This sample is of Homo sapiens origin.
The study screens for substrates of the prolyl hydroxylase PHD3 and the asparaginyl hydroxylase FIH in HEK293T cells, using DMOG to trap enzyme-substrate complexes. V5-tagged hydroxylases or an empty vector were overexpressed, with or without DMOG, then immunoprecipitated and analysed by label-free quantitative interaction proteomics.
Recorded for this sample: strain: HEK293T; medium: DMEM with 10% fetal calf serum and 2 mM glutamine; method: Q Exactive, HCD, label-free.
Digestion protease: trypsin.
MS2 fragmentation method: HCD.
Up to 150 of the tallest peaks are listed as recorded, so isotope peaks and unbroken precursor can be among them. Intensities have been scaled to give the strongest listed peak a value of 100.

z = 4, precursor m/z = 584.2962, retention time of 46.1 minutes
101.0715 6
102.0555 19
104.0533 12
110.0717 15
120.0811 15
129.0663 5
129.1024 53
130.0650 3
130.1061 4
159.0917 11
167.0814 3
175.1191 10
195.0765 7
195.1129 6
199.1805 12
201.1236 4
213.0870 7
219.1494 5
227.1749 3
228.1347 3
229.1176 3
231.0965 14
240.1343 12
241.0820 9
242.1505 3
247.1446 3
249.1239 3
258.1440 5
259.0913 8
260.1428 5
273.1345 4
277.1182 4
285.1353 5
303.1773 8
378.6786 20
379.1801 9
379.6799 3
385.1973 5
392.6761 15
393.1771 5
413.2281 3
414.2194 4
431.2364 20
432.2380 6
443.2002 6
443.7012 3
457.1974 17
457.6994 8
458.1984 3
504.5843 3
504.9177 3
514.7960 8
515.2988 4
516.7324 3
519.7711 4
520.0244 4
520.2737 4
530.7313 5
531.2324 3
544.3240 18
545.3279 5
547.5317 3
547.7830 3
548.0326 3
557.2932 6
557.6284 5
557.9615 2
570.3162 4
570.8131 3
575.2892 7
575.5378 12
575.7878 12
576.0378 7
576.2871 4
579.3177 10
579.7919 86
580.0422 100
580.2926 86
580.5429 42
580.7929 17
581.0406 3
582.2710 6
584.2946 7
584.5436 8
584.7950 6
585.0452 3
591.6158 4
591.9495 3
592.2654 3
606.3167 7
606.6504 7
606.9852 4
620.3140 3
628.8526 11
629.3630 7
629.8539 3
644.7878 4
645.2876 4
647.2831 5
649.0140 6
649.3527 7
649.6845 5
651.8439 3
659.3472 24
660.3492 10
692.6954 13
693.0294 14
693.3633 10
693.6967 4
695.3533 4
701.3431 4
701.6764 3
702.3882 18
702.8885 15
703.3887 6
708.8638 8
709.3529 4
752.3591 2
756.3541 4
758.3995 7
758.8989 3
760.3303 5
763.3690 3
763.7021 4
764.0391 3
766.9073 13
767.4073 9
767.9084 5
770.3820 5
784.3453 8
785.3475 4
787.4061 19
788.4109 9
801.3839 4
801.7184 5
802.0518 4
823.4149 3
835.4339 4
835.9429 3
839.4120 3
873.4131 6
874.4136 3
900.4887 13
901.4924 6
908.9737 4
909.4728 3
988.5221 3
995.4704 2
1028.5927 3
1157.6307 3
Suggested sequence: EEMKFHEFVEKLQDIQQR (0.99)
Calculated mass: 2333.1474 Da
Error: +3.5 ppm
Explained intensity: 75%
Source protein: Hypoxia-inducible factor 1-alpha inhibitor (HIF1AN, Q9NWT6)
Taxon: Homo sapiens
Neutral mass: 2333.156 Da
Peak assignments: Q immonium 101.07 | a1 102.06 | M immonium 104.05 | H immonium 110.07 | F immonium 120.08 | y1 175.12 | VE-CO internal 201.12 | FV-CO internal 219.15 | VE internal 229.12 | a2 231.10 | EK-H2O internal 240.13 | b2-H2O 241.08 | LQ internal 242.15 | FV internal 247.14 | EF-CO internal 249.12 | EK internal 258.14 | b2 259.09 | MK internal 260.14 | EF internal 277.12 | FH internal 285.14 | y2 303.18 | y6-H2O 2+ 385.20 | b6-H2O 2+ 392.68 | b6-H2O 2+ iso1 393.18 | y3-H2O 413.23 | y3 431.24 | y3 iso1 432.24 | b7-H2O 2+ 457.20 | b7-H2O 2+ iso1 457.70 | b7-H2O 2+ iso2 458.20 | y8 2+ 514.80 | y8 2+ iso1 515.30 | y16 4+ 519.77 | y16 4+ iso1 520.02 | y16 4+ iso2 520.27 | b8-H2O 2+ 530.73 | b8-H2O 2+ iso1 531.23 | y4 544.32 | y4 iso1 545.33 | y13 3+ 557.29 | y13 3+ iso1 557.63 | y13 3+ iso2 557.96 | y9-H2O 2+ 570.32 | y9-H2O 2+ iso1 570.81 | y9 2+ 579.32 | parent-H2O 4+ 579.79 | parent-NH3 4+ 580.04 | parent-NH3 4+ iso1 580.29 | parent-NH3 4+ iso2 580.54 | parent-NH3 4+ iso3 580.79 | parent 4+ 584.29 | parent 4+ iso1 584.54 | parent 4+ iso2 584.80 | parent 4+ iso3 585.05 | y14 3+ 606.32 | y14 3+ iso1 606.65 | y14 3+ iso2 606.99 | y10 2+ 628.85 | b10-H2O 2+ 644.79 | b10-H2O 2+ iso1 645.29 | b5-H2O 647.28 | y15 3+ 649.01 | y15 3+ iso1 649.35 | y15 3+ iso2 649.68 | y5 659.35 | y5 iso1 660.35 | y16 3+ 692.70 | y16 3+ iso1 693.03 | y16 3+ iso2 693.36 | y16 3+ iso3 693.70 | y11 2+ 702.39 | y11 2+ iso1 702.89 | y11 2+ iso2 703.39 | y12-NH3 2+ 758.40 | y12-NH3 2+ iso1 758.90 | y12 2+ 766.91 | y12 2+ iso1 767.41 | y12 2+ iso2 767.91 | y6-NH3 770.38 | b6-H2O 784.35 | b6-H2O iso1 785.35 | y6 787.41 | y6 iso1 788.41 | y13 2+ 835.43 | y13 2+ iso1 835.94 | y7 900.49 | y7 iso1 901.49 | y14 2+ 908.97 | y14 2+ iso1 909.47 | y8 1028.59 | y9 1157.63